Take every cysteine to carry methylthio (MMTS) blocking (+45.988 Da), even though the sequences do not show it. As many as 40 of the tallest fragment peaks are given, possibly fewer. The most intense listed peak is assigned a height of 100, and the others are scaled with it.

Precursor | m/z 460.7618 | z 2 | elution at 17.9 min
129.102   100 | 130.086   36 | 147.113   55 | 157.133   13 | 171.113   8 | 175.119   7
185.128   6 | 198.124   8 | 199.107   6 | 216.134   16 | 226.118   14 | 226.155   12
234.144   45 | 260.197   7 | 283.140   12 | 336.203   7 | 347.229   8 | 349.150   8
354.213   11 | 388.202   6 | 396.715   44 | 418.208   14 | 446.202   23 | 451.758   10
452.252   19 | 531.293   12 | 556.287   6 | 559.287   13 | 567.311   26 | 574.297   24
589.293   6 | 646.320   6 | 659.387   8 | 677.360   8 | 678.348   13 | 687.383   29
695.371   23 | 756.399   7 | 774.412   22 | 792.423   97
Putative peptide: KPQGYLSK
How sure: 99%
Modifications: none; Molecular formula: C42H69N11O12; Monoisotopic mass: 919.5127 Da; Intensity explained: 90%; Bond coverage: 6 of 7; Measured neutral mass: 919.509 Da; Order not fixed by the main ion series: G4-Y5
Fragment matches: 129.102 (y1-H2O), 130.086 (y1-NH3), 147.113 (y1), 198.124 (internal PQ-CO), 216.134 (y2-H2O), 226.118 (internal PQ), 226.155 (b2), 234.144 (y2), 283.140 (internal PQG), 336.203 (b3-H2O), 347.229 (y3), 349.150 (internal QGY), 354.213 (b3), 388.202 (y7-NH3^2), 396.715 (y7^2), 446.202 (internal PQGY), 451.758 (p-H2O^2), 452.252 (p-NH3^2), 556.287 (b5-H2O), 559.287 (internal PQGYL), 567.311 (y5), 574.297 (b5), 646.320 (internal PQGYLS), 659.387 (a6), 677.360 (y6-H2O), 678.348 (y6-NH3), 687.383 (b6), 695.371 (y6), 756.399 (b7-H2O), 774.412 (b7), 792.423 (y7)

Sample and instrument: The sample analysed here came from Marchantia polymorpha. The protein sample was treated with trypsin for digestion. MS instrument: Orbitrap Exploris 480 | fragmentation: HCD.